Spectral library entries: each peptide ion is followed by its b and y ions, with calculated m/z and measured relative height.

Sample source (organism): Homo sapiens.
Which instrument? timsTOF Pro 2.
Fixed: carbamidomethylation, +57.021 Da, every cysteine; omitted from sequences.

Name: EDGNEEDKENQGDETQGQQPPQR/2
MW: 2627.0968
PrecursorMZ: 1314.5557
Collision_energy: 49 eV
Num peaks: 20
303.178 32 y2
400.230 34 y3
416.141 33 b4
497.283 100 y4
545.184 27 b5
625.342 37 y5
753.400 22 y6
789.253 19 b7
810.422 16 y7
917.348 27 b8
938.480 13 y8
1039.528 27 y9
1046.391 15 b9
1160.434 14 b10
1168.571 30 y10
1288.492 3 b11
1340.619 23 y12
1460.541 25 b13
1582.720 13 y14
1589.583 13 b14

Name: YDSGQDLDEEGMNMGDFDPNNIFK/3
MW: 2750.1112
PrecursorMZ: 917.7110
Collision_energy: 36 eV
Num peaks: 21
407.265 14 y3
521.308 16 y4
551.210 37 b5
649.298 39 y11^2
666.237 41 b6
732.404 100 y6
771.839 28 y13^2
779.321 67 b7
800.350 32 y14^2
847.431 22 y7
894.348 25 b8
929.393 40 y16^2
994.499 21 y8
1023.390 8 b9
1043.448 32 y18^2
1109.526 23 y9
1152.433 28 b10
1166.548 28 y10
1193.502 31 y21^2
1209.454 15 b11
1340.495 8 b12

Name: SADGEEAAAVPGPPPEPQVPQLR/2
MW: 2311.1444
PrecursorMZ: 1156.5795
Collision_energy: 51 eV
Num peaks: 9
589.210 34 b6
731.284 76 b8
802.321 73 b9
837.494 100 y7
901.390 91 b10
1055.464 25 b12
1152.517 49 b13
1257.695 56 y11
1411.769 66 y13

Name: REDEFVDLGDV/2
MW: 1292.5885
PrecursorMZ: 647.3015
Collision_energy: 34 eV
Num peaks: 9
518.246 56 y5
530.221 37 b4
677.289 100 b5
776.357 98 b6
891.384 96 b7
893.425 31 y8
1004.468 79 b8
1061.490 55 b9
1176.517 31 b10